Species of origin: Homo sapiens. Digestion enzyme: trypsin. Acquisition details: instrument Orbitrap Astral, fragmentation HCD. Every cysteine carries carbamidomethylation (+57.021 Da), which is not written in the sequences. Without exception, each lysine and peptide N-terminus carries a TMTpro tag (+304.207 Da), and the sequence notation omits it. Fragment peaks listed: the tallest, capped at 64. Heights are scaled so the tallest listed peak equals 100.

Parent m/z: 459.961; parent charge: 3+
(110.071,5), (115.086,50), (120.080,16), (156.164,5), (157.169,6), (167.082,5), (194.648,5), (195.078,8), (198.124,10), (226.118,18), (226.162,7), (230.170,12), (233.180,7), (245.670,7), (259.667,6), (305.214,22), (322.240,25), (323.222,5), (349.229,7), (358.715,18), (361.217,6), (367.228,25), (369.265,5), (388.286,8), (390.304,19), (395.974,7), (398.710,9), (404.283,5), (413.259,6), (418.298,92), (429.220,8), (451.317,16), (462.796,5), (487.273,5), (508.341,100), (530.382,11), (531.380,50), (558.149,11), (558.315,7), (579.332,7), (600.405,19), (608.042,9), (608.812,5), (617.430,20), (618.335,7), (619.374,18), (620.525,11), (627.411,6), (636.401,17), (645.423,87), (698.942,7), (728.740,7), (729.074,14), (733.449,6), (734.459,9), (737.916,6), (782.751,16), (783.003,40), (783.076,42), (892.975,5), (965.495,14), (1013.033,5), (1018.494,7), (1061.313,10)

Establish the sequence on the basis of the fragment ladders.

Precursor m/z 459.961 at 3+ works out to 1376.861 Da neutral mass.

y-ion series, C-terminus onward, starting at 19.018 (water plus a proton):
y1 451.317: +432.299 = K(+304.21)
y2 508.341: +57.024 = G
y3 636.401: +128.060 = Q
y4 733.449: +97.048 = P
Subtract the last y ion from the whole peptide (MH+): 644.42 = an open gap

From the N-terminus, the b series, with one proton (1.007) as its origin:
b1 418.298: +417.291 = L/I with the terminal +304.21
b2 531.380: +113.082 = L/I
b3 645.423: +114.043 = N

The peptide comes out as LINPQGK, calculated mass 1376.864 Da. Telling L from I takes more than these masses.

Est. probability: 99%
Labelled peaks: y2 (508.34) | b1 (418.30) | b3 (645.42) | b2 (531.38) | y4 2+ (367.23) | whole tag (305.21) | a3 (617.43) | a1 (390.30) | y4-NH3 2+ (358.72) | int PQ (226.12) | y3-NH3 (619.37) | y3 (636.40) | y1 (451.32) | int PQ-CO (198.12) | y1 2+ (226.16) | y4 (733.45) | b3-H2O (627.41)